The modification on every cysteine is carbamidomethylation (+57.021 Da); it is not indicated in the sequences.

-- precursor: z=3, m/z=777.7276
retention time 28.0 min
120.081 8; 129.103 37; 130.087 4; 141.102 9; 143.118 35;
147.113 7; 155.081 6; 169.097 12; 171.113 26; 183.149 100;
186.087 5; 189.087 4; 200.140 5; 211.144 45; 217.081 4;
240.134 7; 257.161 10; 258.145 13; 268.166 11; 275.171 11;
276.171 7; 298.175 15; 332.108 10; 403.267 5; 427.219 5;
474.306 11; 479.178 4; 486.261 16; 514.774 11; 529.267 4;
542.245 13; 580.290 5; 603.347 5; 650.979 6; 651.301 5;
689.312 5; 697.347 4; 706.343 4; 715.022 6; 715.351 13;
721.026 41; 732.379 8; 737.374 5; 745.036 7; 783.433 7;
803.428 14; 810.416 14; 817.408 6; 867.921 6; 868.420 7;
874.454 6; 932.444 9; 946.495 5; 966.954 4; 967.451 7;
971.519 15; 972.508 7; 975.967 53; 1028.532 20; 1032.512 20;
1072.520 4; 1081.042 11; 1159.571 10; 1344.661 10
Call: VAPLSEDFKGQMGPAAEEAKQK
Confidence: 99%
Molecular formula: C101H163N27O34S
Calculated monoisotopic mass: 2330.1576 Da
Precursor mass error: +1.4 ppm
Intensity explained: 90%
Bonds covered: 18 of 21
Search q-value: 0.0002
Residues whose order the peaks leave open: V1-A2, F8-K9, G10-Q11
Peak identities:
| m/z | ion |
|---|---|
| 147.113 | y1 |
| 275.171 | y2 |
| 403.267 | y3 |
| 474.306 | y4 |
| 603.347 | y5 |
| 732.379 | y6 |
| 803.428 | y7 |
| 874.454 | y8 |
| 971.519 | y9 |
| 486.261 | y9^2 |
| 1028.532 | y10 |
| 514.774 | y10^2 |
| 1159.571 | y11 |
| 580.290 | y11^2 |
| 1344.661 | y13 |
| 810.416 | y15^2 |
| 867.921 | y16^2 |
| 932.444 | y17^2 |
| 975.967 | y18^2 |
| 1032.512 | y19^2 |
| 1081.042 | y20^2 |
| 721.026 | y20^3 |
| 171.113 | b2 |
| 268.166 | b3 |
| 129.103 | y1-H2O |
| 130.087 | y1-NH3 |
| 257.161 | y2-H2O |
| 258.145 | y2-NH3 |
| 966.954 | y18-H2O^2 |
| 967.451 | y18-NH3^2 |
| 1072.520 | y20-NH3^2 |
| 143.118 | a2 |
| 141.102 | int(AP-CO) |
| 155.081 | int(GP) |
| 169.097 | int(AP) |
| 183.149 | int(PL-CO) |
| 186.087 | int(GQ) |
| 189.087 | int(SE-CO) |
| 200.140 | int(AK) |
| 211.144 | int(PL) |
| 217.081 | int(SE) |
| 240.134 | int(PAA) |
| 276.171 | int(FK) |
| 298.175 | int(PLS) |
| 332.108 | int(SED) |
| 427.219 | int(PLSE) |
| 479.178 | int(SEDF) |
| 542.245 | int(PLSED) |
| 689.312 | int(PLSEDF) |
| 120.081 | immonium F |
| 868.420 | y16^2 13C |

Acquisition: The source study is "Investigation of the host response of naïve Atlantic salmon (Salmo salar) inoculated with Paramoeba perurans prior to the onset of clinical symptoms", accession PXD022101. Organism(s): Salmo salar. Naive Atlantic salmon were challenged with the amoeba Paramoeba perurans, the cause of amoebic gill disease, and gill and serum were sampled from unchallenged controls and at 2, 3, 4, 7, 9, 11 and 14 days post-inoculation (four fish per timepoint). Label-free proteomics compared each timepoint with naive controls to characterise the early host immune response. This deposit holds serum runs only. Sample details: material: blood serum. Enzyme: trypsin. Precursors were fragmented using HCD; instrument: Q Exactive.